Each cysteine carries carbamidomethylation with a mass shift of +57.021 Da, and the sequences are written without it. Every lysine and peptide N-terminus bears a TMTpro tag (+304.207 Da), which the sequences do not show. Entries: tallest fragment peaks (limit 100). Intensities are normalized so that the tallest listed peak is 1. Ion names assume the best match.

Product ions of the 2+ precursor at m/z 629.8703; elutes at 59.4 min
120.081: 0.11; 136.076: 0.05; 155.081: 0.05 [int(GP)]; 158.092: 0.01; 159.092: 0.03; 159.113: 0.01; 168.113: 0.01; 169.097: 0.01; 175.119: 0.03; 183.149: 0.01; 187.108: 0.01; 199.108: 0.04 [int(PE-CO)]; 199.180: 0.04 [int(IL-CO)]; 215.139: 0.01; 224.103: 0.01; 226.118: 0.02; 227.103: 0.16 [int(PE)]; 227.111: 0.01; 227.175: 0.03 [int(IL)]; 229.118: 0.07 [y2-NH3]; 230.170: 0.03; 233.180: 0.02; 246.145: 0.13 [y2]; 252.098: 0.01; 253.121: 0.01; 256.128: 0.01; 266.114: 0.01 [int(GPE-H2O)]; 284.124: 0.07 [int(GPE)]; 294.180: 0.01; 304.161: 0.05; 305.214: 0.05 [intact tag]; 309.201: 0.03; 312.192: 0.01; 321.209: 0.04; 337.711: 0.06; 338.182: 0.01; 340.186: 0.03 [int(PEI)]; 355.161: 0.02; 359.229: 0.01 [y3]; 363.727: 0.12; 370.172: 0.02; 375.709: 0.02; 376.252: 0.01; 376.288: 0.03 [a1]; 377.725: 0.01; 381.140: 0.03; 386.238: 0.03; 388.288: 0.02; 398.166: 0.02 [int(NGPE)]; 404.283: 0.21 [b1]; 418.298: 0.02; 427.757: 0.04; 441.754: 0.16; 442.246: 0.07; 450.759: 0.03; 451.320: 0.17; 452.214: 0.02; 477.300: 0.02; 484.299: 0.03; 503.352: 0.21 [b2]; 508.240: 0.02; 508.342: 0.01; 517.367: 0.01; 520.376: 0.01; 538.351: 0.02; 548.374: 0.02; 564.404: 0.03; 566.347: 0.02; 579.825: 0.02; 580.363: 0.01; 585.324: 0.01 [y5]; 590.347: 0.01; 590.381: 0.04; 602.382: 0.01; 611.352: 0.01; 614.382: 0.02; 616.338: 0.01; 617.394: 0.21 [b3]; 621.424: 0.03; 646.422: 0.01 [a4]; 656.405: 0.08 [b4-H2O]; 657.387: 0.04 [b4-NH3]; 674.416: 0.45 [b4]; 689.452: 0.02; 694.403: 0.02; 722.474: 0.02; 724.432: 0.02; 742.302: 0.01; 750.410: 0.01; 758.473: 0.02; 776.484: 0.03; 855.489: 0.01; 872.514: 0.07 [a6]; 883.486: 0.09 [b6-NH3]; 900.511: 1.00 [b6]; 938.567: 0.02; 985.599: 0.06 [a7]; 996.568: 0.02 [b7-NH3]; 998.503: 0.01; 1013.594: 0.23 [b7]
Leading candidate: VVNGPEILN (0.99)
PTMs: only the fixed ones
Elemental formula: C50[13C]7H96N12[15N]2O17
Precursor mass error: +0.6 ppm
Intensity explained: 63%
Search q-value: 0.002
Measured neutral mass: 1257.726 Da
Order not shown by the fragments: P5-E6, L8-N9

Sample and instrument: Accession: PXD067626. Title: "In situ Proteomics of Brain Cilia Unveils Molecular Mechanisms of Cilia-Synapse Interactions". Source species: Mus musculus. Sample details: extract: streptavidin-enriched biotinylated proteins; fraction: fraction 4. Digestion enzyme: trypsin. Fragmentation type: HCD.